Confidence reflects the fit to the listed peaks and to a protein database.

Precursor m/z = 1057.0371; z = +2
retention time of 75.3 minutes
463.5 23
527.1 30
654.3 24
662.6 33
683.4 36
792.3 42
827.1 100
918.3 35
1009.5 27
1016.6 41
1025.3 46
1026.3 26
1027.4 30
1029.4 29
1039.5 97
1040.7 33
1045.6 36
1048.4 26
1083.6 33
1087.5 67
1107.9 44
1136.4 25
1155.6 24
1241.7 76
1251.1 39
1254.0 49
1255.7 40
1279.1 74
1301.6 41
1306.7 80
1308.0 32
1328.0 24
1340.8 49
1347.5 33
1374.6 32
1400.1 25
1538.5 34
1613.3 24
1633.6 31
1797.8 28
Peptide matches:
1) EFVVVAQADGASFSEITSAGK, probability 40%
Peak identities: 1087.5 [b11]; 1340.8 [y14]; 792.3 [y8]; 1016.6 [b10]; 1009.5 [y10-NH3]; 1136.4 [y12-H2O]; 463.5 [y5]

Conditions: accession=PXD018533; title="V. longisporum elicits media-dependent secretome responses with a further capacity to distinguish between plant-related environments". Species sampled: Verticillium longisporum. Conditions of this sample: strain: Vl43; material: culture supernatant (exoproteome); medium: simulated xylem medium; time: 4 days in test medium after 4 days pre-culture. Protein digestion was performed with trypsin. The mass spectrometer used was LTQ Orbitrap Velos, with CID as the fragmentation method. Fragment m/z values are accurate only to about 0.5.